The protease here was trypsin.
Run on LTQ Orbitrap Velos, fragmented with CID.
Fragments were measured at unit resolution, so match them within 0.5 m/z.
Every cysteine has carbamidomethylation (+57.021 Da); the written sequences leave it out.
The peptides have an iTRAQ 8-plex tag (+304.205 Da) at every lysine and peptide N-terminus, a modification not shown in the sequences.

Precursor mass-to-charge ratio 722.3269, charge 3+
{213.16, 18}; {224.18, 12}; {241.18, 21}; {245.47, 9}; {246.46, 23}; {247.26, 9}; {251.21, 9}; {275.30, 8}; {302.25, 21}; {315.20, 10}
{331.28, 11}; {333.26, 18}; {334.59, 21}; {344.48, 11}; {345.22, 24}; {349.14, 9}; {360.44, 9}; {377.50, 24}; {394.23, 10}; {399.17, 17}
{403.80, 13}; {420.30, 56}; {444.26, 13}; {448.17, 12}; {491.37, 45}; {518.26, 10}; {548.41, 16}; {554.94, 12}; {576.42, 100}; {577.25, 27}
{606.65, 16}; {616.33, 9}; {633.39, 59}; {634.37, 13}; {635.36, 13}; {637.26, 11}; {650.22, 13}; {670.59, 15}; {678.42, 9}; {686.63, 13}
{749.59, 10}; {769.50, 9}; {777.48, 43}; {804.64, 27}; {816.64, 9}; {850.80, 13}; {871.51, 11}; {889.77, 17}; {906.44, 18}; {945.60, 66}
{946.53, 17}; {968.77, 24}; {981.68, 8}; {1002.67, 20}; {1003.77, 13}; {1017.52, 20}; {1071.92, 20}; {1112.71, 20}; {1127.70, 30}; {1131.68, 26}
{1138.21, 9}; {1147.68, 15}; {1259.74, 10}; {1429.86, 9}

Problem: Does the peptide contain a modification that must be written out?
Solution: No, none to report.

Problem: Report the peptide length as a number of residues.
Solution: Its length is 20 residues.

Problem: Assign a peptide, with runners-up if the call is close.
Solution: DAGGNPEGQEEGSGGGESAR
Probability correct: 99%

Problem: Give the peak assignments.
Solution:
333.26 → y3
420.30 → b1
491.37 → b2
518.26 → y11++
548.41 → b3
576.42 → y6
577.25 → y6 isotope
616.33 → y7-NH3
633.39 → y7
634.37 → y7 isotope
777.48 → y9
816.64 → b6
906.44 → y10
945.60 → b7
946.53 → b7 isotope
1002.67 → b8
1003.77 → b8 isotope
1017.52 → y11-H2O
1112.71 → b9-H2O
1259.74 → b10

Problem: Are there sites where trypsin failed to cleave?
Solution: No, none.

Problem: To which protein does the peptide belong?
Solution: Family with sequence similarity 83, member F (Fam83f, D3ZAT7, Rattus norvegicus), residues 346 to 365.

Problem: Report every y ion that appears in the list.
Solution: y3, y6, y7, y9, y10 and y11.

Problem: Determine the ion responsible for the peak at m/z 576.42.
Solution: What appears at m/z 576.42 is y6, namely the last 6 residues (GGESAR), charge 1+.